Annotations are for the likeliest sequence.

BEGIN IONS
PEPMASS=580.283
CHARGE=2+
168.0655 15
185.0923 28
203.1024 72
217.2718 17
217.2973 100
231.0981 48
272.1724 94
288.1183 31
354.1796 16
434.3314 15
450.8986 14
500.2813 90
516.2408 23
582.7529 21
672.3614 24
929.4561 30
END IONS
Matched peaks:
500.28  y(5)
672.36  y(7) +AT
929.46  y(10) +GAE
231.10  b(2) +TE
288.12  b(3) +G
203.10  a(2)
ID: TEGAEATPGAQK
Posterior probability: 90%
Chemical formula: C47H78N14O20; Calculated monoisotopic mass: 1158.5517 Da; Residues whose order the peaks leave open: T1-E2, A4-E5, A6-T7, P8-K12

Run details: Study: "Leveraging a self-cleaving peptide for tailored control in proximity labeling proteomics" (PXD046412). Species sampled: Homo sapiens. The sample was digested using trypsin. Spectra were acquired on Q Exactive HF. Fragment peaks have been charge-reduced to 1+ wherever their charge could be determined.